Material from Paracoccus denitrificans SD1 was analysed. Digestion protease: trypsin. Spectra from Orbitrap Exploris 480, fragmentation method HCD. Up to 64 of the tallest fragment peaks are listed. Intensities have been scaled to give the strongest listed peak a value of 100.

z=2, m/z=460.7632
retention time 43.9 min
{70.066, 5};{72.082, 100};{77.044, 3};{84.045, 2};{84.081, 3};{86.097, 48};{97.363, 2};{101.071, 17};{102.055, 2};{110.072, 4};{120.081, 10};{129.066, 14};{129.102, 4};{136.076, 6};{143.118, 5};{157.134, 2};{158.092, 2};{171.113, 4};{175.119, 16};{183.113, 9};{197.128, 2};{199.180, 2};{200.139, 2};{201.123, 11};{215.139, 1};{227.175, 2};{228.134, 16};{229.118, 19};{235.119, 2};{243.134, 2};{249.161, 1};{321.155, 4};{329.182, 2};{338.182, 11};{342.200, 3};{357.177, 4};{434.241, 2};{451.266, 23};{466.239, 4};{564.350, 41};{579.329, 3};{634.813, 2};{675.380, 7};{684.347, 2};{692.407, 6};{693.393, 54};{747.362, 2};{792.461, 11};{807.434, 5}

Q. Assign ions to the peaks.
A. 72.08 = immonium V, 693.39 = y5, 86.10 = immonium L/I, 564.35 = y4, 451.27 = y3, 229.12 = VE internal, 101.07 = a2, 175.12 = y1, 228.13 = b3, 129.07 = b2, 201.12 = VE-CO internal, 338.18 = y2, 792.46 = y6, 675.38 = y5-H2O, 136.08 = immonium Y, 143.12 = AV-CO internal, 357.18 = b4, 321.16 = y2-NH3, 171.11 = AV internal, 342.20 = VEI internal, 434.24 = y3-NH3, 199.18 = IL-CO internal, 102.06 = immonium E, 329.18 = a4, 158.09 = y1-NH3, 200.14 = a3, 243.13 = EI internal, 227.18 = IL internal, 84.05 = immonium E-H2O, 215.14 = EI-CO internal

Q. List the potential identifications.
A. {"GAVEILYR": "99%"}